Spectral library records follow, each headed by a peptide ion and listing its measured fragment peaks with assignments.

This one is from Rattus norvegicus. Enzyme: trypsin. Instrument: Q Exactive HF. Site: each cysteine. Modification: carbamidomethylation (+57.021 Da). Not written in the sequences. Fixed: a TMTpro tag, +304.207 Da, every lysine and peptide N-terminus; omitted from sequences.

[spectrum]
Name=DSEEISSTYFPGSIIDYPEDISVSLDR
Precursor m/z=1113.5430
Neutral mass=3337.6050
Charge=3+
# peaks
120.081 = 135 (immonium F); 136.076 = 395 (immonium Y); 138.055 = 55; 155.081 = 63 (PG internal); 175.119 = 161 (y1);
201.123 = 32 (IS internal); 204.087 = 45; 224.103 = 164 (PGS-H2O internal); 240.098 = 62; 242.114 = 129 (PGS internal);
309.192 = 52; 327.203 = 95; 337.187 = 107; 342.130 = 77 (PED internal); 355.198 = 109 (PGSI internal);
371.172 = 37; 420.241 = 57 (b1); 468.282 = 56 (PGSII internal); 490.262 = 189 (y4); 583.309 = 180 (PGSIID internal);
589.331 = 42 (y5); 636.316 = 129 (b3); 676.362 = 178 (y6); 730.377 = 33; 737.364 = 33 (a4);
746.374 = 37; 764.355 = 35; 765.359 = 799 (b4); 789.446 = 315 (y7); 850.447 = 42 (a5);
878.442 = 729 (b5); 904.473 = 108 (y8); 947.464 = 130 (b6-H2O); 965.475 = 531 (b6); 1016.485 = 76 (y9-NH3);
1033.516 = 45 (y9); 1034.497 = 173 (b7-H2O); 1052.507 = 114 (b7); 1099.522 = 38; 1109.527 = 35;
1117.533 = 316; 1125.560 = 36 (a8); 1130.569 = 999 (y10); 1135.544 = 624 (b8-H2O); 1153.554 = 212 (b8);
1272.595 = 33; 1275.621 = 34 (y11-H2O); 1280.600 = 43; 1288.624 = 92 (a9); 1293.633 = 661 (y11);
1298.608 = 339 (b9-H2O); 1316.618 = 303 (b9); 1390.643 = 34 (y12-H2O); 1408.660 = 475 (y12); 1435.692 = 105 (a10);
1445.672 = 36 (b10-H2O); 1463.687 = 427 (b10); 1521.744 = 468 (y13); 1634.828 = 86 (y14); 1721.860 = 39 (y15);
1778.878 = 65 (y16); 1857.926 = 48 (y17-H2O); 1875.933 = 424 (y17); 2023.004 = 59 (y18)
Assignment confidence: secure

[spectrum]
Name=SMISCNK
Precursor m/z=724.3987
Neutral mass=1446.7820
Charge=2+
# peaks
110.071 = 53; 136.076 = 42; 175.119 = 27; 230.170 = 130; 232.177 = 26;
233.180 = 55; 237.123 = 67; 305.214 = 135 (whole tag); 323.225 = 31; 364.252 = 18 (a1);
388.288 = 71; 392.246 = 148 (b1); 451.320 = 123 (y1); 495.292 = 41 (a2); 505.277 = 20 (b2-H2O);
523.287 = 199 (b2); 565.363 = 81 (y2); 608.376 = 71 (a3); 636.371 = 218 (b3); 652.290 = 20;
654.298 = 22; 657.306 = 25; 659.348 = 15; 692.822 = 17; 705.392 = 19 (b4-H2O);
715.394 = 30 (prec-H2O 2+); 715.886 = 34 (prec-NH3 2+); 758.417 = 24; 812.425 = 290 (y4); 855.438 = 36 (a5);
865.422 = 19 (b5-H2O); 873.440 = 15; 883.433 = 57 (b5); 917.459 = 39; 925.509 = 86 (y5);
965.456 = 24; 969.484 = 19 (a6); 983.446 = 17; 988.464 = 28; 997.476 = 71 (b6);
998.461 = 45; 1015.487 = 75; 1054.479 = 18; 1056.551 = 73 (y6); 1061.501 = 22;
1063.505 = 26; 1085.522 = 67; 1127.518 = 24; 1143.583 = 84; 1183.548 = 34;
1199.566 = 51; 1215.616 = 67; 1218.625 = 73; 1257.630 = 21; 1262.647 = 24;
1269.631 = 90; 1274.649 = 164; 1276.646 = 24; 1286.652 = 853; 1290.664 = 223;
1292.670 = 771; 1315.648 = 35; 1320.665 = 15; 1447.788 = 999 (prec)
Assignment confidence: secure

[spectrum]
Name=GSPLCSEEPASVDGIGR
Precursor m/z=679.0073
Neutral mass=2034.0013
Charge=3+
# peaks
110.071 = 72; 116.016 = 21; 120.081 = 51; 141.102 = 75 (PA-CO internal); 169.097 = 54 (PA internal);
175.119 = 58 (y1); 189.087 = 39 (SE-CO internal); 199.071 = 24 (SE-H2O internal); 215.114 = 23 (y2-NH3); 217.082 = 70 (SE internal);
230.170 = 32; 232.141 = 48 (y2); 238.119 = 25 (PAS-H2O internal); 241.082 = 27 (EE-H2O internal); 248.070 = 24 (CS internal);
256.129 = 35 (PAS internal); 259.093 = 27 (EE internal); 305.215 = 34 (whole tag); 323.225 = 60; 346.125 = 26 (SEE internal);
359.102 = 40 (CSE-H2O internal); 362.237 = 41 (b1); 377.113 = 28 (CSE internal); 402.246 = 335 (y4); 421.273 = 27 (a2);
431.258 = 97 (b2-H2O); 448.265 = 23; 449.268 = 363 (b2); 451.320 = 50; 470.225 = 21 (PASVD internal);
484.321 = 21; 517.273 = 102 (y5); 518.326 = 133 (a3); 528.310 = 66 (b3-H2O); 546.321 = 140 (b3);
616.342 = 75 (y6); 631.410 = 149 (a4); 658.403 = 30; 659.405 = 546 (b4); 703.374 = 226 (y7);
728.427 = 126; 774.411 = 175 (y8); 791.441 = 61 (a5); 797.448 = 24; 815.460 = 23;
819.436 = 151 (b5); 853.453 = 46 (y9-H2O); 854.437 = 29 (y9-NH3); 871.464 = 999 (y9); 888.457 = 53 (b6-H2O);
906.467 = 44 (b6); 982.496 = 53 (y10-H2O); 1000.507 = 123 (y10); 1007.515 = 22 (a7); 1035.511 = 70 (b7);
1129.548 = 47 (y11); 1136.563 = 27 (a8); 1164.553 = 99 (b8); 1198.575 = 40 (y12-H2O); 1201.587 = 26;
1216.581 = 85 (y12); 1292.702 = 35; 1355.819 = 25; 1376.612 = 22 (y13)
Assignment confidence: secure

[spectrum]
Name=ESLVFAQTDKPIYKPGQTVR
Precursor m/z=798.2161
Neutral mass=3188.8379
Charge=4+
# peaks
110.071 = 39; 120.081 = 108 (immonium F); 136.076 = 39 (immonium Y); 175.119 = 53 (y1); 230.170 = 74;
246.156 = 29; 305.214 = 53 (whole tag); 323.225 = 105; 388.288 = 45; 434.257 = 38 (b1);
451.320 = 157; 550.389 = 88; 634.374 = 86 (b3); 657.368 = 143 (y6); 733.442 = 153 (b4);
790.392 = 32; 880.511 = 62 (b5); 951.550 = 43 (b6); 1051.491 = 28; 1079.610 = 28 (b7);
1089.673 = 33 (y7); 1109.623 = 33; 1237.683 = 40; 1252.737 = 45 (y8); 1306.750 = 53;
1350.767 = 31; 1462.871 = 198 (y10); 1607.909 = 33; 1727.985 = 66 (b10); 1739.053 = 68;
1895.173 = 173 (y11); 2009.199 = 37; 2111.249 = 66 (y13); 2221.291 = 28 (y14-H2O); 2238.303 = 78;
2301.301 = 32; 2309.342 = 97; 2369.332 = 42; 2376.363 = 41; 2440.365 = 61;
2456.412 = 132; 2509.385 = 59; 2532.483 = 58; 2572.403 = 32; 2589.354 = 55;
2600.397 = 67; 2718.390 = 36; 2748.469 = 36; 2755.602 = 48; 2803.563 = 36;
2859.588 = 76; 2868.581 = 79; 2876.601 = 336; 2877.510 = 139; 2930.608 = 29;
2959.685 = 57; 3011.685 = 28; 3015.705 = 92; 3028.709 = 294; 3032.721 = 875;
3060.720 = 47; 3125.515 = 37; 3170.830 = 68; 3188.847 = 999
Assignment confidence: secure